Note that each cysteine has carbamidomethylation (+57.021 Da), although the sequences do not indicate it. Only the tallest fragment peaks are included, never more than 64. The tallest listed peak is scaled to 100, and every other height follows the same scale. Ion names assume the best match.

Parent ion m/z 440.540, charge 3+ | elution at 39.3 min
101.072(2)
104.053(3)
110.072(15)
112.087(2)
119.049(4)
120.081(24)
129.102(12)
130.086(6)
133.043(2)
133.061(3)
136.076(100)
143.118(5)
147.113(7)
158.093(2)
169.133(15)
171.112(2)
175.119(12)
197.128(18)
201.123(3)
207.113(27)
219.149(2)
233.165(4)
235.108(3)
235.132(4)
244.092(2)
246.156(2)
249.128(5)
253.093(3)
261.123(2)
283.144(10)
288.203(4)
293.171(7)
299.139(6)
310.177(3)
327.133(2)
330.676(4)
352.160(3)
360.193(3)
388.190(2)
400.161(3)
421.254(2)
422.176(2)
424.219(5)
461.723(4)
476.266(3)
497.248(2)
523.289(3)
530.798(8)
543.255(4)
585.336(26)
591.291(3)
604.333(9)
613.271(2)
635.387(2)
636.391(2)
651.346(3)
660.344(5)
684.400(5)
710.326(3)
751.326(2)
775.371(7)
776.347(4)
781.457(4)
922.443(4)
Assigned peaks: 147.113 y1 | 310.177 y2 | 424.219 y3 | 523.289 y4 | 660.344 y5 | 330.676 y5++ | 775.371 y6 | 388.190 y6++ | 922.443 y7 | 461.723 y7++ | 543.255 y8++ | 235.108 b2 | 129.102 y1-H2O | 130.086 y1-NH3 | 207.113 a2 | 253.093 DH internal | 299.139 YY-CO internal | 327.133 YY internal | 352.160 DHV internal | 400.161 FDH internal | 110.072 imm H | 120.081 imm F | 136.076 imm Y
Sequence: AYYFDHVNYK
Estimated confidence: confident
Elemental formula: C64H82N14O17
Calculated monoisotopic mass: 1318.5982 Da
Matched intensity: 56%
Organism: Myxococcus xanthus
Precursor neutral mass: 1318.598 Da
Residues whose order the peaks leave open: A1-Y2

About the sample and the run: Organism of origin: Myxococcus xanthus DK 1622. Conditions of this sample: strain: DK1622 derivative. Digest: trypsin. Instrument for these spectra: Q Exactive.